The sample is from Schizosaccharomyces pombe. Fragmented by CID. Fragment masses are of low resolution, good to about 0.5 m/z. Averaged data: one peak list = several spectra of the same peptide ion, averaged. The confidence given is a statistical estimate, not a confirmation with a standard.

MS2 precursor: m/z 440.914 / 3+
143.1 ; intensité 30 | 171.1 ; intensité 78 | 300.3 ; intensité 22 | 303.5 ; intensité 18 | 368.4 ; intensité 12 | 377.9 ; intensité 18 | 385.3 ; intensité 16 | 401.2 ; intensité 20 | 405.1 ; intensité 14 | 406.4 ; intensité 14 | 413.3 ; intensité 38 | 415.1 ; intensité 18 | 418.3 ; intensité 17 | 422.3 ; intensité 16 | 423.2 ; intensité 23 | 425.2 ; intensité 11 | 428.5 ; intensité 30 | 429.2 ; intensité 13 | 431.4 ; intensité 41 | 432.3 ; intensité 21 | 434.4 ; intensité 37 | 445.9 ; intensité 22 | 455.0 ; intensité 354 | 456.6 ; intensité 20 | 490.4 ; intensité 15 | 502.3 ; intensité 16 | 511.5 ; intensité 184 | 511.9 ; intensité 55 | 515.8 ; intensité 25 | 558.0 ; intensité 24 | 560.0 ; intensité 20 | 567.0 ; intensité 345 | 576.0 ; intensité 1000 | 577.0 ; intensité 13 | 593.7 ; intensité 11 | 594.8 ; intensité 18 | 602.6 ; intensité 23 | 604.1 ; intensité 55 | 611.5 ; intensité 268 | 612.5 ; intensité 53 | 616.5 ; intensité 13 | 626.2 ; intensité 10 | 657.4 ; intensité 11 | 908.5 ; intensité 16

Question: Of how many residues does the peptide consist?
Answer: It contains 12 residues.

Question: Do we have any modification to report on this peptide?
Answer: None to report.

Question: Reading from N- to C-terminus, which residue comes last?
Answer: Arginine (R)

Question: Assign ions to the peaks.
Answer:
576.0,y10++
455.0,y8++
567.0,y10-H2O++ or b6
611.5,y11++
511.5,y9++
171.1,b2
413.3,b4
143.1,a2
445.9,y8-H2O++

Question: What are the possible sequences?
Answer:
#1 VAELPGHTDLIR - 99%

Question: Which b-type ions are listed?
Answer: b2 and b4.